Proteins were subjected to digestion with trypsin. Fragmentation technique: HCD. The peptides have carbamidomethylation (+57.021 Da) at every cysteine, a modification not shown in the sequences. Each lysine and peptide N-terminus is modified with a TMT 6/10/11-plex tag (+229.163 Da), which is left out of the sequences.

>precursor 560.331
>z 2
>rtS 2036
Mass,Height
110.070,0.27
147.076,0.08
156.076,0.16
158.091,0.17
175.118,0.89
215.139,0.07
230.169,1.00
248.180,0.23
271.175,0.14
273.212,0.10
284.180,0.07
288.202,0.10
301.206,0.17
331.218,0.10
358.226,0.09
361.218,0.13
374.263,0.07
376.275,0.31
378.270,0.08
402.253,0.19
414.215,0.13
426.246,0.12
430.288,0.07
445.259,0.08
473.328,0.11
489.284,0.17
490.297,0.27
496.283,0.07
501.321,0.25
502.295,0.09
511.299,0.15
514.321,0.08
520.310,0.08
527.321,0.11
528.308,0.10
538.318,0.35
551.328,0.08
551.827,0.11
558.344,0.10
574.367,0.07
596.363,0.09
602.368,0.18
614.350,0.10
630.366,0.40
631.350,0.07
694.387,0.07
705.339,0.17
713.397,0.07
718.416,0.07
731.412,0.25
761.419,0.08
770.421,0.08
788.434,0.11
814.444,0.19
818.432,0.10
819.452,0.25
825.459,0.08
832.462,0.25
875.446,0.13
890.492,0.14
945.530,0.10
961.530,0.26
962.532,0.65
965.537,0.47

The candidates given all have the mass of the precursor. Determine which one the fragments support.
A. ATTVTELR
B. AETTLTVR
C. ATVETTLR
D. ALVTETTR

Candidate C: ATVETTLR.

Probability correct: 99%
Identified fragments: 158.091 y1-NH3 | 175.118 y1 | 230.169 tag ion | 271.175 y2-NH3 | 273.212 a1 | 288.202 y2 | 301.206 b1 | 374.263 a2 | 402.253 b2 | 473.328 a3 | 490.297 y4 | 501.321 b3 | 551.328 p-H2O++ | 602.368 a4 | 630.366 b4 | 713.397 b5-H2O | 718.416 y6 | 731.412 b5 | 814.444 b6-H2O | 819.452 y7 | 832.462 b6 | 945.530 b7